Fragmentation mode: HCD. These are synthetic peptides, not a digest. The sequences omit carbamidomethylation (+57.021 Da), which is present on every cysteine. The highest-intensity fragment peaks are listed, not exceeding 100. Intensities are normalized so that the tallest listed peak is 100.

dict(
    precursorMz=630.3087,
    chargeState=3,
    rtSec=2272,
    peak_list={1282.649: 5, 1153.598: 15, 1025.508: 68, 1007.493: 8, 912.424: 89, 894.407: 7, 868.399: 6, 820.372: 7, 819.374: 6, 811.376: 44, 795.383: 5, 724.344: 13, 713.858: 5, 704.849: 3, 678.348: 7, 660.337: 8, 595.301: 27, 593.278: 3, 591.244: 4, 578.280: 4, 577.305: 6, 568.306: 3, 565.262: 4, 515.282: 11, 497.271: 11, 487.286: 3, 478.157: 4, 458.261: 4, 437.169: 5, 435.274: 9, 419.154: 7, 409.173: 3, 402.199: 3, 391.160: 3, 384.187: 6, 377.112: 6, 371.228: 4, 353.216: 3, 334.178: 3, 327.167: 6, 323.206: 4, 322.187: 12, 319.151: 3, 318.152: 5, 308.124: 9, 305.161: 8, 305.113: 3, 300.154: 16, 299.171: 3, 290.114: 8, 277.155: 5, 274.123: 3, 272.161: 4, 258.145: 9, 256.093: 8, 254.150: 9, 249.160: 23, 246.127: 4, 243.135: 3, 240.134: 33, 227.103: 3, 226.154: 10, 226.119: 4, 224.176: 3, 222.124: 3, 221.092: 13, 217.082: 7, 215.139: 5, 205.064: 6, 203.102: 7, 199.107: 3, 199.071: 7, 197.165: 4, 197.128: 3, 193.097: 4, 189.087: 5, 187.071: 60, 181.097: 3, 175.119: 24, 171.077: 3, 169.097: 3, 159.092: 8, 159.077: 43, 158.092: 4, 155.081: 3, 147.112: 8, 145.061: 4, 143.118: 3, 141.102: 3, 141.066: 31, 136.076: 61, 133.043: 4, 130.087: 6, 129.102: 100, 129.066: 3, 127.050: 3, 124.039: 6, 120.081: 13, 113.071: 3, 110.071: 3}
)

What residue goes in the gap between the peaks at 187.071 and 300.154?
Gap 113.083: leucine or isoleucine (L/I), residue mass 113.084.

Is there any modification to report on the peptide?
Modifications to report: none.

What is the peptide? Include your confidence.
GELYGSEKLTSECIFR
Reliability: secure, 99%

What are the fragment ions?
175.119 y1
322.187 y2
435.274 y3
595.301 y4
724.344 y5
811.376 y6
912.424 y7
1025.508 y8
1153.598 y9
577.305 y9^2
1282.649 y10
713.858 y12^2
795.383 y13^2
187.071 b2
300.154 b3
158.092 y1-17
305.161 y2-17
578.280 y4-17
894.407 y7-18
1007.493 y8-18
568.306 y9-18^2
704.849 y12-18^2
159.077 a2
272.161 a3
127.050 int. GS-18
145.061 int. GS
171.077 int. TS-18
189.087 int. TS
193.097 int. YG-28
197.128 int. LT-18
199.071 int. SE-18
215.139 int. LT
217.082 int. SE
221.092 int. YG
240.134 int. EK-18
243.135 int. EL
246.127 int. CI-28
249.160 int. LY-28
258.145 int. EK
274.123 int. CI
277.155 int. LY
290.114 int. YGS-18
308.124 int. YGS
334.178 int. LYG
353.216 int. EKL-18
371.228 int. EKL
377.112 int. SEC
402.199 int. GSEK
437.169 int. YGSE
458.261 int. SEKL
478.157 int. TSEC
120.081 F immonium
133.043 C(cam) immonium
136.076 Y immonium

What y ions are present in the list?
y1, y2, y3, y4, y5, y6, y7, y8, y9, y10, y12 and y13.

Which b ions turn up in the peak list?
b2 and b3.

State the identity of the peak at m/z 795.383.
The signal at m/z 795.383 corresponds to y13^2, namely the last 13 residues (YGSEKLTSECIFR), charge 2+.

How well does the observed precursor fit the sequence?
Taking 630.3085 as the calculated m/z, the error equals +0.3 ppm.